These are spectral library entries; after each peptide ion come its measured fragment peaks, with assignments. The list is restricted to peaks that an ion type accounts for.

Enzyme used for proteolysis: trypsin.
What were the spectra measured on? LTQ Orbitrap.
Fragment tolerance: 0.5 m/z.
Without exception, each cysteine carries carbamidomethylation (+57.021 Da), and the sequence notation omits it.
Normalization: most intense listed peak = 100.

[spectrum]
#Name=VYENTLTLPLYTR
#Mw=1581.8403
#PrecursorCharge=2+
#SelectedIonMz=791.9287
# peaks
#1 276.02 3% [y2]
#2 439.24 5% [y3]
#3 607.11 4% [b5]
#4 649.27 100% [y5]
#5 650.34 19% [y5 M+1]
#6 660.77 5% [y11++]
#7 702.27 11% [b6-H2O]
#8 703.21 12% [b6-NH3]
#9 720.05 25% [b6]
#10 721.18 8% [b6 M+1]
#11 742.35 12% [y12++]
#12 762.34 27% [y6]
#13 763.44 13% [y6 M+1]
#14 783.09 51% [p-H2O++]
#15 804.18 12% [b7-NH3]
#16 805.28 3% [b7-NH3 M+1]
#17 863.37 51% [y7]
#18 864.39 20% [y7 M+1]
#19 916.18 23% [b8-H2O]
#20 934.23 31% [b8]
#21 935.32 11% [b8 M+1]
#22 976.38 12% [y8]
#23 977.43 6% [y8 M+1]
#24 1077.40 4% [y9]
#25 1191.39 4% [y10]
#26 1192.38 3% [y10 M+1]
#27 1290.44 3% [b11-NH3]
#28 1307.46 3% [b11]
Conf.: 99%

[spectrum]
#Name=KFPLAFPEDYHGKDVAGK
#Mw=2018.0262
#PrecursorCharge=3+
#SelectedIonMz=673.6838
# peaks
#1 276.25 8% [b2]
#2 374.22 8% [y4]
#3 487.96 39% [y9++]
#4 545.45 9% [y10++]
#5 582.07 41% [y16+++]
#6 610.19 14% [y11++]
#7 631.17 83% [y17+++]
#8 658.61 12% [y12++]
#9 664.44 81% [b11-H2O++]
#10 732.13 13% [y13++]
#11 767.54 12% [y14++]
#12 823.54 12% [b14++]
#13 872.32 100% [y16++]
#14 946.07 97% [y17++]
Conf.: 99%

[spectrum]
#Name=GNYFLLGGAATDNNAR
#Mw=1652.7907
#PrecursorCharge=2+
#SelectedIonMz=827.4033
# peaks
#1 465.09 5% [b4-NH3]
#2 474.27 19% [y4]
#3 578.13 17% [b5-NH3]
#4 579.19 5% [b5-NH3 M+1]
#5 589.27 38% [y5]
#6 590.26 9% [y5 M+1]
#7 595.14 8% [b5]
#8 690.37 75% [y6]
#9 708.04 30% [b6]
#10 709.13 10% [b6 M+1]
#11 741.72 5% [y14++]
#12 743.24 8% [y7-H2O]
#13 748.33 20% [b7-NH3]
#14 749.20 5% [b7-NH3 M+1]
#15 761.29 68% [y7]
#16 762.33 18% [y7 M+1]
#17 765.24 10% [b7]
#18 804.31 8% [b8-H2O]
#19 805.20 16% [b8-NH3]
#20 814.29 5% [y8-H2O]
#21 818.16 36% [p-H2O++]
#22 875.40 11% [b9-H2O]
#23 876.28 20% [b9-NH3]
#24 877.28 10% [b9-NH3 M+1]
#25 889.36 43% [y9]
#26 890.33 18% [y9 M+1]
#27 893.11 29% [b9]
#28 894.19 13% [b9 M+1]
#29 946.29 100% [y10]
#30 947.27 62% [y10 M+1]
#31 964.21 24% [b10]
#32 965.24 18% [b10 M+1]
#33 1047.30 7% [b11-H2O]
#34 1048.22 5% [b11-H2O M+1]
#35 1059.28 38% [y11]
#36 1060.41 14% [y11 M+1]
#37 1065.28 18% [b11]
#38 1066.24 10% [b11 M+1]
#39 1172.43 14% [y12]
#40 1173.50 5% [y12 M+1]
Conf.: 99%

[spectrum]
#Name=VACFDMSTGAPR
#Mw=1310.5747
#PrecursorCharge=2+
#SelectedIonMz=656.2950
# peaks
#1 272.10 94% [y2]
#2 331.03 18% [b3]
#3 343.21 44% [y3]
#4 400.21 50% [y4]
#5 478.13 11% [b4]
#6 501.24 42% [y5]
#7 571.19 95% [y10++]
#8 588.28 42% [y6]
#9 589.29 9% [y6 M+1]
#10 593.00 20% [b5]
#11 647.16 32% [p-H2O++]
#12 719.30 38% [y7]
#13 720.43 13% [y7 M+1]
#14 724.08 25% [b6]
#15 725.06 8% [b6 M+1]
#16 811.18 12% [b7]
#17 834.24 48% [y8]
#18 835.27 22% [y8 M+1]
#19 894.26 15% [b8-H2O]
#20 912.15 16% [b8]
#21 951.14 14% [b9-H2O]
#22 969.12 32% [b9]
#23 969.98 19% [b9 M+1]
#24 981.30 51% [y9]
#25 982.29 24% [y9 M+1]
#26 1040.12 100% [b10]
#27 1041.14 58% [b10 M+1]
#28 1141.31 12% [y10]
Conf.: 99%

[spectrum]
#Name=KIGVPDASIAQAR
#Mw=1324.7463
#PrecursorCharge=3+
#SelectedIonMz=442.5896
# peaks
#1 175.09 14% [y1]
#2 223.13 17% [y4++]
#3 246.22 16% [y2]
#4 279.78 19% [y5++]
#5 323.25 10% [y6++]
#6 341.13 9% [b7++]
#7 374.15 52% [y3]
#8 398.17 100% [b4]
#9 399.25 23% [b4 M+1]
#10 432.34 68% [b9-H2O++]
#11 445.21 14% [y4]
#12 455.76 8% [y9-H2O++]
#13 464.73 9% [y9++]
#14 476.61 25% [b10++]
#15 541.29 9% [y5-NH3 or b11++]
#16 558.36 19% [y5]
#17 576.48 9% [b12++]
#18 645.31 9% [y6]
#19 681.29 13% [b7]
#20 750.33 7% [b8-H2O]
#21 768.27 17% [b8]
#22 769.47 7% [b8 M+1]
#23 881.43 9% [b9]
Conf.: 99%